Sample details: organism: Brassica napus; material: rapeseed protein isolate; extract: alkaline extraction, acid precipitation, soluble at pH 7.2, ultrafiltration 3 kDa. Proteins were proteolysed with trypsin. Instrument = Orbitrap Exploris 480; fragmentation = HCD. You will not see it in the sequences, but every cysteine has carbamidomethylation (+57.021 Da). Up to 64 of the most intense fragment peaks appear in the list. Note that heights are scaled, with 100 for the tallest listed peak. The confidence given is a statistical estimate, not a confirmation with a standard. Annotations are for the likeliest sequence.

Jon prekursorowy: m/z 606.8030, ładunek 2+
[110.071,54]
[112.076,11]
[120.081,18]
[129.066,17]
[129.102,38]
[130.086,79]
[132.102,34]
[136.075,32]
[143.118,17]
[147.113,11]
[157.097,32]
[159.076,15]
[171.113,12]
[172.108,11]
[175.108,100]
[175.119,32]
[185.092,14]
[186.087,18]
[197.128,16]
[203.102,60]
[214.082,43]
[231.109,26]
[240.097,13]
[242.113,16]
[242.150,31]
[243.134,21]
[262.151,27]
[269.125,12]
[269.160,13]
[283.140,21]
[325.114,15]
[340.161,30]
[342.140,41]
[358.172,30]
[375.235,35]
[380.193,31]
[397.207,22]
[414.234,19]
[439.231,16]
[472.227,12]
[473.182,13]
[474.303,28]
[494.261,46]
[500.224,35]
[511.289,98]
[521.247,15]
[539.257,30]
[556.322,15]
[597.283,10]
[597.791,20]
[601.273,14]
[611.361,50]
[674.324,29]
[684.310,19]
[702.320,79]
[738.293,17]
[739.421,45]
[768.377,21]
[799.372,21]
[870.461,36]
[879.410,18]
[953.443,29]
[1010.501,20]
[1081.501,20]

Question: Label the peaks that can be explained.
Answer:
- 132.102: y1 +I
- 414.234: y4 +PGQ
- 511.289: y5 +P
- 1010.501: y10
- 203.102: b2 +TT
- 539.257: b6
- 702.320: b7 +Y
- 799.372: b8 +P
- 953.443: b10 +PG
- 1081.501: b11 +Q
- 242.150: y2-H2O
- 243.134: y2-NH3
- 397.207: y4-NH3
- 494.261: y5-NH3
- 185.092: b2-H2O
- 242.113: b3-H2O
- 521.247: b6-H2O
- 684.310: b7-H2O
- 175.108: a2
- 674.324: a7
- 129.066: GA internal
- 159.076: TG internal
- 186.087: GQ internal
- 283.140: PGQ internal
- 380.193: PPGQ internal
- 110.071: imm H
- 136.075: imm Y

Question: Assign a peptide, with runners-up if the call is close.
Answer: TTGAAHYPPGQI (99%)